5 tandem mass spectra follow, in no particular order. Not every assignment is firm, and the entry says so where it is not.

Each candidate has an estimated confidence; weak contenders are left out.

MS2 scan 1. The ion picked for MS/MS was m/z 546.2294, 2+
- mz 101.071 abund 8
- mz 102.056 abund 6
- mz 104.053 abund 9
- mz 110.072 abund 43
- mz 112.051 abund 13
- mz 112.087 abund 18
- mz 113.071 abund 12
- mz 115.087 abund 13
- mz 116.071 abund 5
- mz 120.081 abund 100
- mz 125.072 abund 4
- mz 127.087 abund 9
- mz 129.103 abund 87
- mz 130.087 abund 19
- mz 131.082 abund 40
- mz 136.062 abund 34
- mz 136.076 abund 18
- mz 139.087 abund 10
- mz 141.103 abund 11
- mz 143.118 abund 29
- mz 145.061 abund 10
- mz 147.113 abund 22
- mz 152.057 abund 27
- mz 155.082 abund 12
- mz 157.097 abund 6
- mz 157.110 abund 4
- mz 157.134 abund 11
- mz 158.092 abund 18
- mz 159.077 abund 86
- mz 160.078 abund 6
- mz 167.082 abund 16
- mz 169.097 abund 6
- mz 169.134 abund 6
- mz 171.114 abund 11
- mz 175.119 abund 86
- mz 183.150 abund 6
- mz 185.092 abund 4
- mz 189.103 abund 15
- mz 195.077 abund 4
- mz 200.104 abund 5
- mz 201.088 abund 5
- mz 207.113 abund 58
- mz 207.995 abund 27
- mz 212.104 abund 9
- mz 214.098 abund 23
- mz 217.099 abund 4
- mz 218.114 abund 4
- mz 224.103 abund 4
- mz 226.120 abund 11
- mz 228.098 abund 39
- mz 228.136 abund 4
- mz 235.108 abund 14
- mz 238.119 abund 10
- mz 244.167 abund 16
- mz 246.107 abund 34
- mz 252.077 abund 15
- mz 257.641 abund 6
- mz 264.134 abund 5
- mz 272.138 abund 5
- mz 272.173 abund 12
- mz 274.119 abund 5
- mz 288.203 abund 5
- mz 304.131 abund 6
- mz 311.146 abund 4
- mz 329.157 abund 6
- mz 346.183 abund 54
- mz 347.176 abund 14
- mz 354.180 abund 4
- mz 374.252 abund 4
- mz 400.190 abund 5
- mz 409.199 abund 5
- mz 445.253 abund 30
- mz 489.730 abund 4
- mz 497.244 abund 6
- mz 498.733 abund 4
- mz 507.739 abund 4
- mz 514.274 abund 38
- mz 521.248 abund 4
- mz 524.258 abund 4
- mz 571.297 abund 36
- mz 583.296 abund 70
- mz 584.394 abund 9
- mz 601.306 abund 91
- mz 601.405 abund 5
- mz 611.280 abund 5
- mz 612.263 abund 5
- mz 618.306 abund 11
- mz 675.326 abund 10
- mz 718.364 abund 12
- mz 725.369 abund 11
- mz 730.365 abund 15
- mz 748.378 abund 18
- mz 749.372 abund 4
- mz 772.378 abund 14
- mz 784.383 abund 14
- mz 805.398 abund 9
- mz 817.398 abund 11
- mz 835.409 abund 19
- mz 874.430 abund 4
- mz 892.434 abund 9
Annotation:
- y1+ +R, 175.119
- y3+ +GN, 346.183
- y4+ +V, 445.253
- b2+ +TG, 159.077
- b3+ +S, 246.107
- y1-H2O+, 157.110
- y1-NH3+, 158.092
- y2-NH3+, 272.138
- y3-NH3+, 329.157
- y5-H3PO4+, 514.274
- y5-H3PO4++, 257.641
- y6-H3PO4+, 601.306
- y7-H3PO4+, 748.378
- y8-H3PO4+, 835.409
- y9-H3PO4+, 892.434
- b3-H2O+, 228.098
- a2+, 131.082
- a3+, 218.114
- prec-H3PO4++, 497.244
- immonium R-NH3, 112.087
- immonium F, 120.081
- b2+ 13C, 160.078
- y7-H3PO4+ 13C, 749.372
Proposed peptides:
1) TGSFSS[+79.9663]VGNR 98%

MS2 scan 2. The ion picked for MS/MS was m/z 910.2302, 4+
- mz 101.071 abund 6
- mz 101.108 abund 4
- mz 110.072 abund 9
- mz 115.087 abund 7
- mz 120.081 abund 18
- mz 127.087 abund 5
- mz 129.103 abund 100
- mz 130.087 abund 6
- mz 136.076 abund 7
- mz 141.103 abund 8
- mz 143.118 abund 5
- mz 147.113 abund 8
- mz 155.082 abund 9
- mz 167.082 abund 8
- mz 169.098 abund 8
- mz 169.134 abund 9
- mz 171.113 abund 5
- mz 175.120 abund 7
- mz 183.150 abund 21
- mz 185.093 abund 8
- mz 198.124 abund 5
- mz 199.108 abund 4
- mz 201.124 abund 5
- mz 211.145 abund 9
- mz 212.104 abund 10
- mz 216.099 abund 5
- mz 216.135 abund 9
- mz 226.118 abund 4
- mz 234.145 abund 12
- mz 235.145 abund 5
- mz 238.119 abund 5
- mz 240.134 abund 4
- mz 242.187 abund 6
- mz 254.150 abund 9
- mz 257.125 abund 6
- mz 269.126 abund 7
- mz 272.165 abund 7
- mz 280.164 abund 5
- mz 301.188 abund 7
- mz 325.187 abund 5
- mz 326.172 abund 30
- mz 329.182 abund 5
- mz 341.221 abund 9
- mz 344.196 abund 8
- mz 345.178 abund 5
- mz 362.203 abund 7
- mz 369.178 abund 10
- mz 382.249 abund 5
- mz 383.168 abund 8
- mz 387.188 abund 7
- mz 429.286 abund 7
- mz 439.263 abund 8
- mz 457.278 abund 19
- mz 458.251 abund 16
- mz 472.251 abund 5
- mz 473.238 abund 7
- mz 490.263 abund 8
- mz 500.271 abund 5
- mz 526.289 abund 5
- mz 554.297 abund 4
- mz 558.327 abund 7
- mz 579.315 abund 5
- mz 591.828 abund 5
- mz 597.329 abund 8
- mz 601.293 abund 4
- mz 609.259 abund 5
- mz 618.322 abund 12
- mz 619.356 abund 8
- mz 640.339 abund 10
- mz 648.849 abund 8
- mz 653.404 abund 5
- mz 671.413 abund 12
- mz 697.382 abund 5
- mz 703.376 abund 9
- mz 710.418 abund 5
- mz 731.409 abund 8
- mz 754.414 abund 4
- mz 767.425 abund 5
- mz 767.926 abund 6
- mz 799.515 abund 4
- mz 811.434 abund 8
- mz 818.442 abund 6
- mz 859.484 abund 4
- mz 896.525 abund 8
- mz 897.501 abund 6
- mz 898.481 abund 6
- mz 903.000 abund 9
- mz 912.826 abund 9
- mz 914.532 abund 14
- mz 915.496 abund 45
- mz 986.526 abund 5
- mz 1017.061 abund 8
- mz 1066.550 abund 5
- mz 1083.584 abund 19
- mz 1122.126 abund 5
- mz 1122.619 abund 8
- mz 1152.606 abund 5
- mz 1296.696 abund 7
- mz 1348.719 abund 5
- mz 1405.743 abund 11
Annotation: none
Proposed peptides: no peptide assigned

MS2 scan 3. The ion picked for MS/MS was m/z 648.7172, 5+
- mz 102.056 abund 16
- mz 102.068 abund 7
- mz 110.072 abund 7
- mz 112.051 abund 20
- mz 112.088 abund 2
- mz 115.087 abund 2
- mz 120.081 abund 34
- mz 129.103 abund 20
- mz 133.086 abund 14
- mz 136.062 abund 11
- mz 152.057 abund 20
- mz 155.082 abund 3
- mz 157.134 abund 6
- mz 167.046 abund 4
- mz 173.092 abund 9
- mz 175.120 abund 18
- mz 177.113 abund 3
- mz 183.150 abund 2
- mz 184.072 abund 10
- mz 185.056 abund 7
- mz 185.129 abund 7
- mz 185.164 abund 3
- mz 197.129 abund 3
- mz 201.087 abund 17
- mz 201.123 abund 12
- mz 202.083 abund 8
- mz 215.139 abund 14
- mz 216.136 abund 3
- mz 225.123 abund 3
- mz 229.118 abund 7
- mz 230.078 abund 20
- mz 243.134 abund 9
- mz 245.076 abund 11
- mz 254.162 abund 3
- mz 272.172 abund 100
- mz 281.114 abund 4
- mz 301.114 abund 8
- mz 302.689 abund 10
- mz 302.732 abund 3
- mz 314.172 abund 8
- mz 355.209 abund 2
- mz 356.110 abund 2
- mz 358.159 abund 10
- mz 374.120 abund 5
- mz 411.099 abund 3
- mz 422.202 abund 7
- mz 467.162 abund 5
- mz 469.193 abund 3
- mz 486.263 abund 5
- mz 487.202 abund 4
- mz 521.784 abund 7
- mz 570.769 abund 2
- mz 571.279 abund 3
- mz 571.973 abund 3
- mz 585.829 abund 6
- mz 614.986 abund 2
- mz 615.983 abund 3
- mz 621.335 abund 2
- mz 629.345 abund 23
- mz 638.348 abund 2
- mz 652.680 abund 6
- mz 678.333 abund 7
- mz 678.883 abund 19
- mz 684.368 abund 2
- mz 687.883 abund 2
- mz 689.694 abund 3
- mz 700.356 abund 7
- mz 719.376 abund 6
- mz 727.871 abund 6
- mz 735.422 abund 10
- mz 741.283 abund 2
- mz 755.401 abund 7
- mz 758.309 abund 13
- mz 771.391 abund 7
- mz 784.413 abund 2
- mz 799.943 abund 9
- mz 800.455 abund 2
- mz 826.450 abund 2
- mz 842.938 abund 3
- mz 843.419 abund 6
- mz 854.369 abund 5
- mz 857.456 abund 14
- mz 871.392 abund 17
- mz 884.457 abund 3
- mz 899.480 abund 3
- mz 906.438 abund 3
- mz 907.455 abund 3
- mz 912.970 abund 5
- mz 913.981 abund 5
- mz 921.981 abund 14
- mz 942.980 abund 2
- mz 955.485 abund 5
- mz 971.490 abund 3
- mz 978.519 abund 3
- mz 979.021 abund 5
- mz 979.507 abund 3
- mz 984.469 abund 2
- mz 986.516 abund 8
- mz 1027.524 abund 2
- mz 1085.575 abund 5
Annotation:
- y1+ +R, 175.120
- y2+ +P, 272.172
- y6++, 422.202
- y9++ +APE, 570.769
- y11++ +SK, 678.333
- y12++ +V, 727.871
- y13++ +L, 784.413
- y15++ +DE, 906.438
- y17++ +LE, 1027.524
- b2+ +ND, 230.078
- b3+ +A, 301.114
- b7+, 758.309
- b8+ +I, 871.392
- b9+ +L, 984.469
- y2-H2O+, 254.162
- y3-H3PO4+, 355.209
- y8-H3PO4++, 486.263
- y9-H3PO4++, 521.784
- y10-H3PO4++, 585.829
- y11-H3PO4++, 629.345
- y12-H3PO4++, 678.883
- y13-H3PO4++, 735.422
- y14-H3PO4++, 799.943
- y15-H3PO4++, 857.456
- y16-H3PO4++, 921.981
- y17-H3PO4++, 978.519
- b7-NH3+, 741.283
- b8-NH3+, 854.369
- a2+, 202.083
- LA-CO internal, 157.134
- AE-CO internal, 173.092
- LA internal, 185.129
- AE internal, 201.087
- DI-CO internal, 201.123
- EL-CO internal, 215.139
- SK internal, 216.136
- EL-H2O internal, 225.123
- DI internal, 229.118
- EL internal, 243.134
- ED internal, 245.076
- LAE internal, 314.172
- EDE-H2O internal, 356.110
- LED internal, 358.159
- EDE internal, 374.120
- ELED internal, 487.202
- immonium E, 102.056
- immonium H, 110.072
- immonium R-NH3, 112.088
- y9++ 13C, 571.279
- y14-H3PO4++ 13C, 800.455
- y17-H3PO4++ 13C, 979.021
- y17-H3PO4++ 13C2, 979.507
Proposed peptides:
1) NDAADRDILAELEDELVSKAPERPHT[+79.9663]PR selected as M+2 99%

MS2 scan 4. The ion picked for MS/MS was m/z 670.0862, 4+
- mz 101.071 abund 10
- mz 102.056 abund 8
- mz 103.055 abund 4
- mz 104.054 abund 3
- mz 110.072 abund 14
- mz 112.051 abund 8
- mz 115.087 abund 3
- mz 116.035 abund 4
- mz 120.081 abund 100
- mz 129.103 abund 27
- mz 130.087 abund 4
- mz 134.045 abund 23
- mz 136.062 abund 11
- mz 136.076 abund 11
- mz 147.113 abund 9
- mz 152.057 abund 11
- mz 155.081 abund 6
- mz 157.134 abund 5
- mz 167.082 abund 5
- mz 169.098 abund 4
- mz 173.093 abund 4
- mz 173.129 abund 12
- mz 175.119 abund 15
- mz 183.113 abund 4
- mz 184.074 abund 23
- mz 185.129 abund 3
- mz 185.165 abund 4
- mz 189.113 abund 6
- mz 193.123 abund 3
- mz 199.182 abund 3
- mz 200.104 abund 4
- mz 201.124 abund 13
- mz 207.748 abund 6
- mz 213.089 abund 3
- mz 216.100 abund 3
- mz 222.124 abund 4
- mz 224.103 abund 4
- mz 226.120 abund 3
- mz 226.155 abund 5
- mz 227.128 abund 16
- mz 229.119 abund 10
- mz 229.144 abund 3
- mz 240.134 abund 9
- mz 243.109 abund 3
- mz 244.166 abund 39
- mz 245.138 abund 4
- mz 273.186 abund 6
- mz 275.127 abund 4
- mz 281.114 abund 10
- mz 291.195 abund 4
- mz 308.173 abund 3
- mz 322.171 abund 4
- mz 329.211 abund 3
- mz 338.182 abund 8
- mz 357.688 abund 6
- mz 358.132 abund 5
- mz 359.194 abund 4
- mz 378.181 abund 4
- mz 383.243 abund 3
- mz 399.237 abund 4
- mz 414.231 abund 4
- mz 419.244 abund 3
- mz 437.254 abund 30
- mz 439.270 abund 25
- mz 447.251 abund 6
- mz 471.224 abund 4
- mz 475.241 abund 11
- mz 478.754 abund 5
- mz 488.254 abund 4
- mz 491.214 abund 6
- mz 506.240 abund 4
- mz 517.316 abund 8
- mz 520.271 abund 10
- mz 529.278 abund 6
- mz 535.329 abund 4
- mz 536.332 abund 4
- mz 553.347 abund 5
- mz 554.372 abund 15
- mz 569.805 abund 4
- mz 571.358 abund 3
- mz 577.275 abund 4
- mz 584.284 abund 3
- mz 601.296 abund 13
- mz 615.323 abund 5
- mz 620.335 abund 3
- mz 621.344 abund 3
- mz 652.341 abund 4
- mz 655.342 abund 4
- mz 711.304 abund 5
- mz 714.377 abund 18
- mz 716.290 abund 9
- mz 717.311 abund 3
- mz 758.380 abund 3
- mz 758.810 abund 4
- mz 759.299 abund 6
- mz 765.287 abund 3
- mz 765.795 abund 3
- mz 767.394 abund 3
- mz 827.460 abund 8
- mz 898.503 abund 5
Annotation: none
Proposed peptides: no reliable match

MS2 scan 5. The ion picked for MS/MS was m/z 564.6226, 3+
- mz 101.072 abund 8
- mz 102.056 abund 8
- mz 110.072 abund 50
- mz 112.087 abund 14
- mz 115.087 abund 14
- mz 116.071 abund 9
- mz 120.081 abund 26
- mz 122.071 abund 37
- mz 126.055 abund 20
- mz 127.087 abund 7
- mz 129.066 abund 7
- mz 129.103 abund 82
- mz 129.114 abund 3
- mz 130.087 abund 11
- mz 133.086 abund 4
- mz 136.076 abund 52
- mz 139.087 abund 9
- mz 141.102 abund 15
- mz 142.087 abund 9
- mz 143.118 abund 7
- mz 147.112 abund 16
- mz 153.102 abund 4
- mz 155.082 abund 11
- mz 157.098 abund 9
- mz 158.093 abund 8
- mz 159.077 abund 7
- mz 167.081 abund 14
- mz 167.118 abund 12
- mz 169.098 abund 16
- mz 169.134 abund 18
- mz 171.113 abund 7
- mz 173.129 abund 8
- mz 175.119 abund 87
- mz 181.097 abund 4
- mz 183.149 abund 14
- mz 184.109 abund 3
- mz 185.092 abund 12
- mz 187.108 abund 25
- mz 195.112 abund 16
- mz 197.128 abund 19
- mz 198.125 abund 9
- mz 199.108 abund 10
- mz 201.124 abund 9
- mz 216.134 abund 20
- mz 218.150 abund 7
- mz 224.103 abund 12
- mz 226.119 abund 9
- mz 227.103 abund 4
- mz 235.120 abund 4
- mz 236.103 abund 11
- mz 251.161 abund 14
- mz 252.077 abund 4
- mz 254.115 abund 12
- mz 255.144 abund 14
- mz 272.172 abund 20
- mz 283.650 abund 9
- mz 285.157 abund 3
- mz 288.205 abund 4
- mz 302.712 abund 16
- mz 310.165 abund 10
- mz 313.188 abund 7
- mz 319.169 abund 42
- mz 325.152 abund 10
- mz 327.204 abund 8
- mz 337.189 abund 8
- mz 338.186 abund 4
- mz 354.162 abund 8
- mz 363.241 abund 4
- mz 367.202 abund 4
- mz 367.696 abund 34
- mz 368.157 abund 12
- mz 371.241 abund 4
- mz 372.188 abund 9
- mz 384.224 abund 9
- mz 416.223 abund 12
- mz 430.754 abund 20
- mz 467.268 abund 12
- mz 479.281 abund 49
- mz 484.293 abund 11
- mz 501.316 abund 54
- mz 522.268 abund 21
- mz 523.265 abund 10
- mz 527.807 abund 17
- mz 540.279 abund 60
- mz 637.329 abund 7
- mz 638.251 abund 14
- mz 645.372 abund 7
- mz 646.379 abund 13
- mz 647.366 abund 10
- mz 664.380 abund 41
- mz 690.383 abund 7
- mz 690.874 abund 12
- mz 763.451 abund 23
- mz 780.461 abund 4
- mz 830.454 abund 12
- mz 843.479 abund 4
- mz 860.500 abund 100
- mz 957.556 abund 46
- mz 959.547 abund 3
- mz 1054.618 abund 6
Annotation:
- y1+ +R, 175.119
- y4+ +PTK, 501.316
- y4++, 251.161
- y5+ +Y, 664.380
- y6+ +V, 763.451
- y7+ +P, 860.500
- y7++, 430.754
- y8+ +P, 957.556
- y8++, 479.281
- y9++ +P, 527.807
- b2+ +SK, 216.134
- b6+, 638.251
- b7++ +P, 368.157
- y1-NH3+, 158.093
- y4-NH3+, 484.293
- y7-NH3+, 843.479
- b2-H2O+, 198.125
- b2-NH3+, 199.108
- b3-H2O+, 285.157
- b4-H3PO4+, 372.188
- b6-H3PO4+, 540.279
- b7-H3PO4+, 637.329
- b7-H3PO4++, 319.169
- b8-H3PO4++, 367.696
- b9-H3PO4++, 416.223
- PA-CO internal, 141.102
- PP-CO internal, 167.118
- PA internal, 169.098
- PV-CO internal, 169.134
- PP internal, 195.112
- PV internal, 197.128
- PTK internal, 327.204
- immonium R-NH3, 112.087
- immonium R, 129.114
- immonium Y, 136.076
Proposed peptides:
1) SKSS[+79.9663]PAPPPVYPTKR 75%
2) SKS[+79.9663]SPAPPPVYPTKR 20%
3) S[+79.9663]KSSPAPPPVYPTKR 5%
These differ only in where the modification sits.

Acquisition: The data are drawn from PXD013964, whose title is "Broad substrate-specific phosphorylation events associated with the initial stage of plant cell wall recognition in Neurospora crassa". The material is from Neurospora crassa. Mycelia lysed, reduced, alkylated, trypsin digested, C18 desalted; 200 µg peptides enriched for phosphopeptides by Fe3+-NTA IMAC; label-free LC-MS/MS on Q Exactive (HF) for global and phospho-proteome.